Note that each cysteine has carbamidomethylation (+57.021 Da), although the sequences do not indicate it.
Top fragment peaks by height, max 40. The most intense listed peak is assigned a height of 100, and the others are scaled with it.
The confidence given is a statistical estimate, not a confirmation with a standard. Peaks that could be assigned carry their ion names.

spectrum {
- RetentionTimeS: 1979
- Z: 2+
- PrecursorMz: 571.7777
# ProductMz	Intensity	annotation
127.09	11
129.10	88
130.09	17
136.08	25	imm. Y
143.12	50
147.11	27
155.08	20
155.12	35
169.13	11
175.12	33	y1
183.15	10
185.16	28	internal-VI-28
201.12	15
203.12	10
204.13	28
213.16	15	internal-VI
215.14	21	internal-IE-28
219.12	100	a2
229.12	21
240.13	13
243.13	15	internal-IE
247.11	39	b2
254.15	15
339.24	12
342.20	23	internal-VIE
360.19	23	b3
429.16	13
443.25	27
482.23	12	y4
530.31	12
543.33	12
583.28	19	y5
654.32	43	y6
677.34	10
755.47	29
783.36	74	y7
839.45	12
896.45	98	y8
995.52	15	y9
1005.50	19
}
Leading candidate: M[Oxidation]VIEATGYSR
Match probability: 99%
Molecular formula: C48H79N13O17S
Monoisotopic mass: 1141.5438 Da
Error: -2.5 ppm
Explained intensity: 53%
Backbone bonds with an ion: 7 of 9
Precursor neutral mass: 1141.541 Da
Stretches of unproven order: G7-S9

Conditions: For digestion, trypsin was used. Fragmentation was carried out by HCD, with Orbitrap Exploris 480 as the instrument.